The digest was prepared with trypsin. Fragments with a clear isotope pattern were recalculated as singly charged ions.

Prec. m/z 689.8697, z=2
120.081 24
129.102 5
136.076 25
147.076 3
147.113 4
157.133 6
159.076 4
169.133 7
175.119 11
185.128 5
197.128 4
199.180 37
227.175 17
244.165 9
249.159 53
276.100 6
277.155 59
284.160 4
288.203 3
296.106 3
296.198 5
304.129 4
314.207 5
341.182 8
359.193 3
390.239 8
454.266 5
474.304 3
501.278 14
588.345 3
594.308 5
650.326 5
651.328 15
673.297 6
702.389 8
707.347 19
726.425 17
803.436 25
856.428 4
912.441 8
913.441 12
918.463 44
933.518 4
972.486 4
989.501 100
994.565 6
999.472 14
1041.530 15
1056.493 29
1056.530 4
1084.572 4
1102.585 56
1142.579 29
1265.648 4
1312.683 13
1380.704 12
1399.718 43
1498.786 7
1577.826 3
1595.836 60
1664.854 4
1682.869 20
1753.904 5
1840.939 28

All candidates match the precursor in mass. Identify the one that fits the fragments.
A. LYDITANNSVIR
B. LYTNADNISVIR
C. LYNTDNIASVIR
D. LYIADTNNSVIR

Candidate D. Ion matches (b and y): 8 for A, 7 for B, 6 for C and 12 for D.

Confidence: very strong, 99%
Interpreted peaks: 136.076 is Imm-Y | 157.133 is int(IA-CO) | 175.119 is y1 | 185.128 is int(IA) | 249.159 is a2 | 277.155 is b2 | 288.203 is y2 | 390.239 is b3 | 474.304 is y4 | 588.345 is y5 | 702.389 is y6 | 803.436 is y7 | 918.463 is y8 | 989.501 is y9 | 1084.572 is y10-H2O | 1102.585 is y10 | 1265.648 is y11